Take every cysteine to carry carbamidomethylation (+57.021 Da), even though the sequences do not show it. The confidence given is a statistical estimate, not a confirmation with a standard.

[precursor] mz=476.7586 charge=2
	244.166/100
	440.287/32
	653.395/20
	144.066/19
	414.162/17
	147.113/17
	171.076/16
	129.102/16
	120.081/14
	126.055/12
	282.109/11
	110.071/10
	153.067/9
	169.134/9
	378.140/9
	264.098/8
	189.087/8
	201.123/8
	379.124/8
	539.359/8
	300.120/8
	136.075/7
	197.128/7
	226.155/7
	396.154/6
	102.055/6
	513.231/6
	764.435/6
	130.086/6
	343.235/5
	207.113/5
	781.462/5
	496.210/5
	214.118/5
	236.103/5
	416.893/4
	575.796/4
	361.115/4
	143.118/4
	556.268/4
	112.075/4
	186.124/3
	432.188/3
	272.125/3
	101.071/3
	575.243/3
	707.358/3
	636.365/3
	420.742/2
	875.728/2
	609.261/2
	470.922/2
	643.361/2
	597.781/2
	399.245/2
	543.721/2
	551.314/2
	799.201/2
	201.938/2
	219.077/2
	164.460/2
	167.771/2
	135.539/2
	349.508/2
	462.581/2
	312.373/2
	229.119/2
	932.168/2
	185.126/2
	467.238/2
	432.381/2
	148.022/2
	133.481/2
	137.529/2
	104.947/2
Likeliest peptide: [+42.0106]-EQNVPVPK (prob. 99%)
Theoretical neutral mass: 951.5025 Da | Explained intensity: 61% | Precursor neutral mass: 951.503 Da | Order taken from the database: none
Peak labels: 101.071 Imm-Q | 102.055 Imm-E | 129.102 y1-H2O+ | 130.086 y1-NH3+ | 144.066 a1+ | 147.113 y1+ | 169.134 int. VP-CO | 186.124 int. NV-CO | 197.128 int. VP | 214.118 int. NV | 226.155 y2-H2O+ | 244.166 y2+ | 272.125 a2+ | 282.109 b2-H2O+ | 300.120 b2+ | 343.235 y3+ | 396.154 b3-H2O+ | 414.162 b3+ | 440.287 y4+ | 496.210 b4-NH3+ | 513.231 b4+ | 539.359 y5+ | 653.395 y6+ | 764.435 y7-NH3+ | 781.462 y7+

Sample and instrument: The biological source of the sample is Homo sapiens. Digested with trypsin. The data were collected using HCD fragmentation.